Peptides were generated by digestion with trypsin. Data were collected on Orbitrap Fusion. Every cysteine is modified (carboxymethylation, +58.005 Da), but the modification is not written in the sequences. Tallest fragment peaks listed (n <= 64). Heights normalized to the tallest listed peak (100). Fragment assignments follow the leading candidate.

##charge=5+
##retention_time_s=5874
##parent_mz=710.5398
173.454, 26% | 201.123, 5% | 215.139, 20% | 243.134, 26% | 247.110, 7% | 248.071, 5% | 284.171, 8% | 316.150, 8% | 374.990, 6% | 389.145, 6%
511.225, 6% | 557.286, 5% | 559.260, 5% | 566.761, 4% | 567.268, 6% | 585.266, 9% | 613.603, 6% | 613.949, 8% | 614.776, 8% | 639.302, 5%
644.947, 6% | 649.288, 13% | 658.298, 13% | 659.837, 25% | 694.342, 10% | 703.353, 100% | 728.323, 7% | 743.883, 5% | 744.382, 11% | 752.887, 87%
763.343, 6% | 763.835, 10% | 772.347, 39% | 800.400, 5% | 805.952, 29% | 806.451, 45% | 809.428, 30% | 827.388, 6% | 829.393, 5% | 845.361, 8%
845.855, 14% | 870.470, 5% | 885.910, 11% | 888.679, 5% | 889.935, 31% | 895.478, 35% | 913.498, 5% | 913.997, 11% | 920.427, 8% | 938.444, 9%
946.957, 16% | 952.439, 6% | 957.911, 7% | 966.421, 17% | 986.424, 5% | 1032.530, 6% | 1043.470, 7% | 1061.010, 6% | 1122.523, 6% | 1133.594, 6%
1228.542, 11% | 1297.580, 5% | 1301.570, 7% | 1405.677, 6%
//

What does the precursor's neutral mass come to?
By the relation M = (m/z − 1.00728) × 5, M is 3547.663 Da.

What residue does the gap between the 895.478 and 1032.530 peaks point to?
The gap amounts to 137.052; the matching residue is histidine (H) at residue mass 137.059.

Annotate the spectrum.
284.171 [y2 +HK] | 557.286 [y4 +SW] | 895.478 [y7 +PQI] | 1032.530 [y8 +H] | 1133.594 [y9 +T] | 659.837 [y11^2+ +GQ] | 703.353 [y12^2+ +S] | 752.887 [y13^2+ +V] | 809.428 [y14^2+ +L] | 889.935 [y15^2+ +C] | 946.957 [y16^2+ +N] | 1061.010 [y18^2+ +DL] | 243.134 [b2 +IE] | 728.323 [b7] | 827.388 [b8 +V] | 1043.470 [b10 +SE] | 1228.542 [b12 +GQ] | 614.776 [b12^2+] | 658.298 [b13^2+ +S] | 772.347 [b15^2+ +LD] | 885.910 [b17^2+ +LN] | 966.421 [b18^2+ +C] | 694.342 [y12-H2O^2+] | 743.883 [y13-H2O^2+] | 938.444 [y16-NH3^2+] | 649.288 [b13-H2O^2+] | 763.343 [b15-H2O^2+] | 763.835 [b15-NH3^2+] | 957.911 [b18-NH3^2+] | 215.139 [a2] | 201.123 [internal SL] | 316.150 [internal VSE]

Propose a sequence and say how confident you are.
- IESSSSHVSEGQSLDLNCLVSGQTHPQISWHK 99%

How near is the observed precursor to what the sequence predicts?
The calculated m/z is 710.5400, so the error is -0.3 ppm.

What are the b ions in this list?
b2, b7, b8, b10, b12, b13, b15, b17 and b18.

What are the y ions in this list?
y2, y4, y7, y8, y9, y11, y12, y13, y14, y15, y16 and y18.

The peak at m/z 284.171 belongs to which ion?
What appears at m/z 284.171 is y2, namely the last 2 residues (HK), charge 1+.